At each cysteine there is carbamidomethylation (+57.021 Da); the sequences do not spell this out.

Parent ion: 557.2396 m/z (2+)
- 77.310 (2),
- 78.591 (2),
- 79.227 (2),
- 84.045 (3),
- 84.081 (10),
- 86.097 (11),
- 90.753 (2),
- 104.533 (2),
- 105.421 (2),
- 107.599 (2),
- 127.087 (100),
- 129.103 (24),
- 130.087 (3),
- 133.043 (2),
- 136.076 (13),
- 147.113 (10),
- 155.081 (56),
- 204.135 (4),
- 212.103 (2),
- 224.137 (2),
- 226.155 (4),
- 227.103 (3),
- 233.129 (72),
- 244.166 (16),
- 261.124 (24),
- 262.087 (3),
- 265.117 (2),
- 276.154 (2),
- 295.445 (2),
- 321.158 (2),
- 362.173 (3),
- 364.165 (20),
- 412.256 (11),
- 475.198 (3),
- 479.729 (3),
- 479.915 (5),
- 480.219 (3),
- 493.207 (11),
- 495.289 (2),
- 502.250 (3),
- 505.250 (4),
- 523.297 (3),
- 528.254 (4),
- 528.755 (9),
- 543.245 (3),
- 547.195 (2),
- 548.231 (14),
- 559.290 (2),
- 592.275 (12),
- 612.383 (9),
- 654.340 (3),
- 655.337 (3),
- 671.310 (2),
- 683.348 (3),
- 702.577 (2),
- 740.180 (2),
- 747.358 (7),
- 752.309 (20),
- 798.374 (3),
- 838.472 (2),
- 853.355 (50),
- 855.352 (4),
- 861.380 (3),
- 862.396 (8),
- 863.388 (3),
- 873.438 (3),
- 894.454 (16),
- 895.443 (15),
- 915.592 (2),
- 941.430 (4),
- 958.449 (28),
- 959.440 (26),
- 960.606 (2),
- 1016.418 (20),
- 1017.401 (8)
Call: PYTCVECGK
Certainty: good
Runners-up: nothing close
Modified residues: only the fixed ones | Calculated monoisotopic mass: 1112.4631 Da | Error: +1.4 ppm | Order taken from the database: none
Peak identities:
y1: 147.113
y2: 204.135
y3: 364.165
y4: 493.207
y5: 592.275
y6: 752.309
y7: 853.355
y8: 1016.418
b2: 261.124
b3: 362.173
y1-18: 129.103
y1-17: 130.087
y4-18: 475.198
a2: 233.129
parent-18^2: 548.231
E-18 immonium: 84.045
K-17 immonium: 84.081
C(cam) immonium: 133.043
Y immonium: 136.076

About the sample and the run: The sample derives from Homo sapiens. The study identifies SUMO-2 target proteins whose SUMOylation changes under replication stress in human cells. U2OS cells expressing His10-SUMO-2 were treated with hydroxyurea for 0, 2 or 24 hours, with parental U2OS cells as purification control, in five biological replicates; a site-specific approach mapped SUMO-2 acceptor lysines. Conditions of this sample: strain: U2OS; extract: His10-SUMO-2 conjugate purification (denaturing). The enzyme used for digestion was trypsin. MS/MS fragmentation: HCD.